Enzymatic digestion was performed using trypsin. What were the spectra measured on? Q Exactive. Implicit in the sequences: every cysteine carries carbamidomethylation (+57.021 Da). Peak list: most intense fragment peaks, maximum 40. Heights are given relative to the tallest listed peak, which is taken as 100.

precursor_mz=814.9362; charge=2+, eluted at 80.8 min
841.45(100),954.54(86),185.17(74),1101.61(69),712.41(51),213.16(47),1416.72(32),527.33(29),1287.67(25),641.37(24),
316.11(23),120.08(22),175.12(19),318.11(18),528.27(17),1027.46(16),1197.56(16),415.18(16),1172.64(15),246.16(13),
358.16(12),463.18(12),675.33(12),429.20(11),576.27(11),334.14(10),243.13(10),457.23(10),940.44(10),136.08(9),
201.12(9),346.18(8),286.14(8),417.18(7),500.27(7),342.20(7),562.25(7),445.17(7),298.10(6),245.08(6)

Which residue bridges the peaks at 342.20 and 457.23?
The gap amounts to 115.03; the matching residue is aspartate (D) at residue mass 115.03.

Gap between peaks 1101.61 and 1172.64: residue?
That is a gap of 71.03, so it matches alanine (A) (residue mass 71.04).

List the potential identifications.
VIEDAFIEANPALAR
Assignment confidence: high, 99%

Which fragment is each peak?
175.12 y1, 246.16 y2, 527.33 y5, 641.37 y6, 712.41 y7, 841.45 y8, 954.54 y9, 1101.61 y10, 1172.64 y11, 1287.67 y12, 1416.72 y13, 213.16 b2, 342.20 b3, 457.23 b4, 528.27 b5, 675.33 b6, 185.17 a2, 500.27 a5, 243.13 int(IE), 245.08 int(ED), 298.10 int(EDA-18), 316.11 int(EDA), 334.14 int(DAF), 358.16 int(IED), 429.20 int(IEDA), 463.18 int(EDAF), 120.08 imm F

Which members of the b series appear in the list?
b2, b3, b4, b5 and b6.

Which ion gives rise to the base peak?
m/z 841.45 = y8; the last 8 residues (EANPALAR), charge 1+.

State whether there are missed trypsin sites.
It has none.

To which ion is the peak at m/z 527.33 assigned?
The identity of the m/z 527.33 peak is y5: the last 5 residues (PALAR), charge 1+.